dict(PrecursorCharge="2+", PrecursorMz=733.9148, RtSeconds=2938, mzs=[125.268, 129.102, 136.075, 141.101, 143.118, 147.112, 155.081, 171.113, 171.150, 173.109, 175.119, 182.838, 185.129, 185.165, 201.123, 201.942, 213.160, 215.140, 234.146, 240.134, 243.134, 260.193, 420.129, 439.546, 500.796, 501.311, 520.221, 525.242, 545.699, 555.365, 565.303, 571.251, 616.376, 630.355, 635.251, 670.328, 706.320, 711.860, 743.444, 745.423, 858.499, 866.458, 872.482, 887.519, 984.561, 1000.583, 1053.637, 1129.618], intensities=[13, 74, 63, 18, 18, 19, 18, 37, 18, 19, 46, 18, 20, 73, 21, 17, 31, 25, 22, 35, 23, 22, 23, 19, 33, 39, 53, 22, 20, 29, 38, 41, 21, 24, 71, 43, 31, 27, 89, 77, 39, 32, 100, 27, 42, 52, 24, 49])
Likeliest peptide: (pyro)-QIIEKELEGVGIR (confidence 0.99)
Modified residues: cyclisation to pyroglutamate on the N-terminus
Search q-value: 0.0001
From protein: Ribosome-interacting GTPase 1 (RBG1, P39729)
Protein's organism: Saccharomyces cerevisiae
Measured neutral mass: 1465.815 Da
Order not shown by the fragments: Q1-I3, G9-I12
Peak identities:
872.482 y8
743.444 y7
1000.583 y9
1129.618 y10
175.119 y1
501.311 y5
565.303 y10(2+)
500.796 y9(2+)
630.355 y6

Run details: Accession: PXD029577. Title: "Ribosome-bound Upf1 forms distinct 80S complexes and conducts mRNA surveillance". The specimen is from Saccharomyces cerevisiae. The protease used was trypsin.